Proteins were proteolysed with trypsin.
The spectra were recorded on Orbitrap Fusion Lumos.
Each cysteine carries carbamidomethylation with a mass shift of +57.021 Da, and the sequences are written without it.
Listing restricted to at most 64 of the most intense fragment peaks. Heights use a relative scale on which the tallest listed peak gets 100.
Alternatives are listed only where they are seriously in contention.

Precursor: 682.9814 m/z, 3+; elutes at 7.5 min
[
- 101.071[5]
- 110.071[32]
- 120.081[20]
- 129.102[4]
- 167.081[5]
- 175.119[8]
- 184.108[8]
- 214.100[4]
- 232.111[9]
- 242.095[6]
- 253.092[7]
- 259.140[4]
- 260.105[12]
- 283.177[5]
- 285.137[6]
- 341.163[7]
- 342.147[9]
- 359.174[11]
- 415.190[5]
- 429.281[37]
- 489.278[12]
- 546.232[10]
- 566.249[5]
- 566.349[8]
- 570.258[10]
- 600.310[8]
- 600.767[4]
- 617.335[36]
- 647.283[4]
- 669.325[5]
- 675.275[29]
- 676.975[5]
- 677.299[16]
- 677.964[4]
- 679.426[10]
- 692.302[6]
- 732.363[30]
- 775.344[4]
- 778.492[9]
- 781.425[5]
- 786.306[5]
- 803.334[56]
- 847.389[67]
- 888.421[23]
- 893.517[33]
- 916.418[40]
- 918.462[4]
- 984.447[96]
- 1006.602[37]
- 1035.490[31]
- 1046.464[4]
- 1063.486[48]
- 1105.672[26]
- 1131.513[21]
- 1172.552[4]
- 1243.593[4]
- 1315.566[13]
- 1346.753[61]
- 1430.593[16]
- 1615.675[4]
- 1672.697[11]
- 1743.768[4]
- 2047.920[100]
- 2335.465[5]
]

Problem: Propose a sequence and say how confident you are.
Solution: REEMEQLFHDDQGGVTR
ID confidence: 0.99
Alternative assignments: none in contention

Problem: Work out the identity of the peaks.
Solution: 984.447 y9, 847.389 y8, 803.334 b6, 1063.486 b8, 916.418 b7, 617.335 y6, 110.071 Imm-H, 1035.490 a8, 732.363 y7, 675.275 b5, 888.421 a7, 1131.513 y10, 120.081 Imm-F, 1430.593 b11, 677.299 parent-NH3³⁺, 1315.566 b10, 489.278 y5, 1672.697 b14, 546.232 b4, 175.119 y1, 600.310 y6-NH3, 253.092 internal HD, 786.306 b6-NH3, 676.975 parent-H2O³⁺, 415.190 b3, 101.071 Imm-Q, 1046.464 b8-NH3, 1615.675 b13, 647.283 a5, 1743.768 y15-H2O, 259.140 y2-NH3

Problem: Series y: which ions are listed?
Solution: y1, y5, y6, y7, y8, y9 and y10.

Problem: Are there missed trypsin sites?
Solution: 1; cleavage was missed after R1.